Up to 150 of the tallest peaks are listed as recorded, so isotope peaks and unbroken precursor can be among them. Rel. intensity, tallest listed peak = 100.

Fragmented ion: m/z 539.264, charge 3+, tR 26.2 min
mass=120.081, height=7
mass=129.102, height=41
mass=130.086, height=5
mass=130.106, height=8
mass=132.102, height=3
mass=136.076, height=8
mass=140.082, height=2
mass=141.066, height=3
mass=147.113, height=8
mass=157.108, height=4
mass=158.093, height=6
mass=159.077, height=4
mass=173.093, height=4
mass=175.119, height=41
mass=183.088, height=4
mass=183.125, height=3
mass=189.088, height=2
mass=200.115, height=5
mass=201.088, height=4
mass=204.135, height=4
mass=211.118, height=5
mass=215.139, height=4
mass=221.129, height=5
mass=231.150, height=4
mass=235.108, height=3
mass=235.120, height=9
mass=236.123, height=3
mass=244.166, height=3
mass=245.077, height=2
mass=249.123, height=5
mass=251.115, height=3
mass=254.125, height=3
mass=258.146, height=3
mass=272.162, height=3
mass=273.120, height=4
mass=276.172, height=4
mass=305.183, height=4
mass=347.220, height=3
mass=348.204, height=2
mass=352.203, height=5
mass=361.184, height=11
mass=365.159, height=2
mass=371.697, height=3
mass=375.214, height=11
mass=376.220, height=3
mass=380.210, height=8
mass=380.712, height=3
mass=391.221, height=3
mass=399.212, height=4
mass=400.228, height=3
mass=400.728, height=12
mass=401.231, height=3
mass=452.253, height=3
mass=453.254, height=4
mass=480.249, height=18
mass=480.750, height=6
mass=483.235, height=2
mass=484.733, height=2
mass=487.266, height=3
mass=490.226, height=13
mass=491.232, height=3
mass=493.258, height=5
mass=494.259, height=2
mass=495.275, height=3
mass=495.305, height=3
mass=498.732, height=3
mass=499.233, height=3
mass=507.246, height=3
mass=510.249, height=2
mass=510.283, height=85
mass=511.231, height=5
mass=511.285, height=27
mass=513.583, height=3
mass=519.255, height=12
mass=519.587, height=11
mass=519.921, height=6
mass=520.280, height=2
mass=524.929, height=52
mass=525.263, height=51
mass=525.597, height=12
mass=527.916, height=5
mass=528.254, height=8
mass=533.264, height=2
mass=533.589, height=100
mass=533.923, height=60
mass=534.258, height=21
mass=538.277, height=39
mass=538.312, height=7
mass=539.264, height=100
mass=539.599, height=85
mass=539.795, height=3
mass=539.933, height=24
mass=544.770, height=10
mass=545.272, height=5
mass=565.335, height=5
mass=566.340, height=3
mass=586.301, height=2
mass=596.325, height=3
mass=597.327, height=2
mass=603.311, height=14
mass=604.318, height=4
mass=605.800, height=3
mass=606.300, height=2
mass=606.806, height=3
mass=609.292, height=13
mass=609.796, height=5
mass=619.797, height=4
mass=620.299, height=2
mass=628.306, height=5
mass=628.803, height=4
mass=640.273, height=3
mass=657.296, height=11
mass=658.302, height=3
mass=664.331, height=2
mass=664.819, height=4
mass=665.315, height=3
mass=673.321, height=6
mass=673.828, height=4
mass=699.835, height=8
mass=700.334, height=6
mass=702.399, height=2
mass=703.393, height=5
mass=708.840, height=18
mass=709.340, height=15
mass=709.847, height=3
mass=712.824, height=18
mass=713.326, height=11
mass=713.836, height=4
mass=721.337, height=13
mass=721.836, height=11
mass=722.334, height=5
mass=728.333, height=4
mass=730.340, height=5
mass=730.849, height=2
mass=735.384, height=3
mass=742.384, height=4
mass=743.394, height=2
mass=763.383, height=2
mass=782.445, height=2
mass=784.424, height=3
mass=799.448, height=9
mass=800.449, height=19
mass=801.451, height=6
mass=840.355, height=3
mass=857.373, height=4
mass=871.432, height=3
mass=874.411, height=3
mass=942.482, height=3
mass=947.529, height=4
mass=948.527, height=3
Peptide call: (+43.01)-RAQEEAERLEADR
Conf.: firm, 99%
Other candidates: none
Chemical formula: C63H106N24O26
Theoretical neutral mass: 1614.7710 Da
Source protein: Ezrin (EZR, P15311)
Residues: 381-393
Measured neutral mass: 1614.770 Da
Order not shown by the fragments: A11-D12
Assignments: 157.108 (y1-H2O), 158.093 (y1-NH3), 173.093 (internal-EA-CO), 175.119 (y1), 200.115 (b1), 201.088 (internal-EA), 254.125 (b2-NH3), 273.120 (y2-NH3), 361.184 (y3), 371.697 (y6-NH3++), 380.210 (y6++), 380.712 (y6++ iso1), 399.212 (b3), 480.249 (y8++), 480.750 (y8++ iso1), 490.226 (y4), 491.232 (y4 iso1), 498.732 (b8-NH3++), 499.233 (b8-NH3++ iso1), 507.246 (b8++), 511.231 (b4-NH3), 528.254 (b4), 533.264 (prec-H2O+++), 533.589 (prec-NH3+++), 533.923 (prec-NH3+++ iso1), 534.258 (prec-NH3+++ iso2), 539.264 (prec+++), 539.599 (prec+++ iso1), 539.933 (prec+++ iso2), 544.770 (y9++), 545.272 (y9++ iso1), 603.311 (y5), 604.318 (y5 iso1), 609.292 (y10++), 609.796 (y10++ iso1), 619.797 (b10-NH3++), 620.299 (b10-NH3++ iso1), 628.306 (b10++), 628.803 (b10++ iso1), 640.273 (b5-NH3), 657.296 (b5), 658.302 (b5 iso1), 673.321 (y11++), 673.828 (y11++ iso1), 699.835 (y12-H2O++), 700.334 (a6), 708.840 (y12++), 709.340 (y12++ iso1), 709.847 (y12++ iso2), 712.824 (b12-NH3++), 713.326 (b12-NH3++ iso1), 721.337 (b12++), 721.836 (b12++ iso1), 722.334 (b12++ iso2), 728.333 (b6), 742.384 (y6-NH3), 840.355 (b7-NH3), 857.373 (b7), 871.432 (y7-NH3)
Looks chimeric with: KFPHLFTGK, charge 2, m/z 537.81; its peaks: 147.113 (y1), 204.135 (y2), 276.172 (b2), 305.183 (y3), 452.253 (y4), 510.283 (b4), 565.335 (y5), 799.448 (y7)

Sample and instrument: Species of origin: Homo sapiens. Sample conditions: clinical group: histologically normal; time: adult; material: monocytes; extract: basic reversed-phase peptide fractionation; method: basic reversed-phase fractionation, LTQ Orbitrap Elite; fraction: 02. The digest was prepared with trypsin. The method of fragmentation was HCD.